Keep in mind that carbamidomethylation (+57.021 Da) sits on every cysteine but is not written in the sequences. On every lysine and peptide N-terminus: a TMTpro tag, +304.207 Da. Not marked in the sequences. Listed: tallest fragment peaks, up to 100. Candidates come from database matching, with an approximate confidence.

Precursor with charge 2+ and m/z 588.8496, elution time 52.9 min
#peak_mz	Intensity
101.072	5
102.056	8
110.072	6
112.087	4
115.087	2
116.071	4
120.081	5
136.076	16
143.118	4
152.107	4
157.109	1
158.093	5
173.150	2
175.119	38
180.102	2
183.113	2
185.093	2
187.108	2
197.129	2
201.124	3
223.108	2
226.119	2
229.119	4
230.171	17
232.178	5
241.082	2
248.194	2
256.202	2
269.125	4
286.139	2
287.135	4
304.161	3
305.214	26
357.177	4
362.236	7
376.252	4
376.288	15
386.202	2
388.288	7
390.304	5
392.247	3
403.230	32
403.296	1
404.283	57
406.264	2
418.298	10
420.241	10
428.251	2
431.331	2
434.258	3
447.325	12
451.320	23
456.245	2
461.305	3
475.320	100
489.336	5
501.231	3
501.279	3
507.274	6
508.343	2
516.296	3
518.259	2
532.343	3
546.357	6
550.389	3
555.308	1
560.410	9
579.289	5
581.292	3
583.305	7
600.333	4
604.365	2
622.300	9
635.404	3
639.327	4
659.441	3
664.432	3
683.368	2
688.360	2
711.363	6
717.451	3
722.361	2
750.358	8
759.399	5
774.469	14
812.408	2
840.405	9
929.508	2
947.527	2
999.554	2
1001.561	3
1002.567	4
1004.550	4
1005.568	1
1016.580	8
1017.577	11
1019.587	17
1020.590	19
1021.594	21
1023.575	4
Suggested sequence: IAGLDVER
Posterior probability: 99%
PTMs: only the fixed ones
Calculated mass: 1175.6835 Da
Precursor mass error: +1.0 ppm
Intensity explained: 24%
Backbone bonds with an ion: 7 of 7
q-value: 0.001
Neutral mass: 1175.685 Da
Identified fragments:
175.119	y1
304.161	y2
403.230	y3
518.259	y4
688.360	y6
759.399	y7
418.298	b1
489.336	b2
546.357	b3
659.441	b4
774.469	b5
157.109	y1-H2O
158.093	y1-NH3
287.135	y2-NH3
386.202	y3-NH3
501.231	y4-NH3
390.304	a1
102.056	imm(E)
112.087	imm(R-NH3)
305.214	intact tag

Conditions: The sample is from Arabidopsis thaliana. The sample: material: seedlings; medium: MS solid medium. Proteins were subjected to digestion with trypsin. MS instrument: Q Exactive HF | fragmentation: HCD.